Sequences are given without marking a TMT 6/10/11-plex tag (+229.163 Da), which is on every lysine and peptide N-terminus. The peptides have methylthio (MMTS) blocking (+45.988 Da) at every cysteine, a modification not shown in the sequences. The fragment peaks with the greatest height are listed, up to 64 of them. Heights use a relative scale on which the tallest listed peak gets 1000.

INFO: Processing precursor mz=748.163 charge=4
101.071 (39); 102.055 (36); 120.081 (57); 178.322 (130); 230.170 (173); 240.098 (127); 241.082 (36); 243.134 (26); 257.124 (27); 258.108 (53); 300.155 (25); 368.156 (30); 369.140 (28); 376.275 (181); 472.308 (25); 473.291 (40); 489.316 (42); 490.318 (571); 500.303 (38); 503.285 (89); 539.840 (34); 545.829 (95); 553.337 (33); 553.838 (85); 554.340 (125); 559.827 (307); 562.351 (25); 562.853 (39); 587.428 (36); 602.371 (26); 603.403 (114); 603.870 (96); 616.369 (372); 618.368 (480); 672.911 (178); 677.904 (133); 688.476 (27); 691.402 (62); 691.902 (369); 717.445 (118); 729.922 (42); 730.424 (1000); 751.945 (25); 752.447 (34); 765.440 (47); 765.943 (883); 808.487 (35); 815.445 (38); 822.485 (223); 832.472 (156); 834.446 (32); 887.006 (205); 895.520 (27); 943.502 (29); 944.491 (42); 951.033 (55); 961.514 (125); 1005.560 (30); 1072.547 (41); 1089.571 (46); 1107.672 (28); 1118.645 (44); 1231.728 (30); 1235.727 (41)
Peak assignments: {"101.071": "imm Q", "102.055": "imm E", "230.170": "intact tag", "240.098": "int EQ-H2O", "243.134": "int LE", "258.108": "int EQ", "376.275": "y1", "473.291": "y2-NH3", "490.318": "y2", "503.285": "b5(2+)", "559.827": "b6(2+)", "587.428": "b1", "603.403": "y3", "616.369": "b7(2+)", "672.911": "b8(2+)", "688.476": "b2", "717.445": "y4", "730.424": "b9(2+)", "765.943": "b10(2+)", "815.445": "y5-NH3", "822.485": "b11(2+)", "832.472": "y5", "887.006": "b12(2+)", "943.502": "y6-H2O", "944.491": "y6-NH3", "951.033": "b13(2+)", "961.514": "y6", "1005.560": "b5", "1072.547": "y7-NH3", "1089.571": "y7", "1118.645": "b6", "1231.728": "b7"}
Potential peptides:
- KTPM(+31.99)GIILDALEQQEDNINK 85%
Chemical formula: C121[13C]12H224N29[15N]3O42S; Theoretical neutral mass: 2988.6410 Da; Matched intensity: 70%; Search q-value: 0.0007; From protein: PRA1 family protein 3 (Arl6ip5, Q8R5J9); Position in protein: 159-178; Taxon: Mus musculus; Neutral mass: 2988.623 Da

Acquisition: Organism(s): Mus musculus. The study asks how the natural compound Corylin delays aging in mice, using proteome, phosphoproteome and lysine acetylome profiling of quadriceps, kidney and liver from male and female mice. Young, aged, and aged Corylin-treated mice are compared, with samples multiplexed by TMT 10-plex labeling alongside a pooled reference channel. These runs are the phosphoproteome part. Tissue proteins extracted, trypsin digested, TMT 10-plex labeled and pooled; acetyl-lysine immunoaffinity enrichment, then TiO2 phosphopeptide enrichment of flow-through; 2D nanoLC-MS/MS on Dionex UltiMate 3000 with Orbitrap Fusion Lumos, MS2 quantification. Digestion was done with trypsin. Note that the instrument was Orbitrap Fusion Lumos.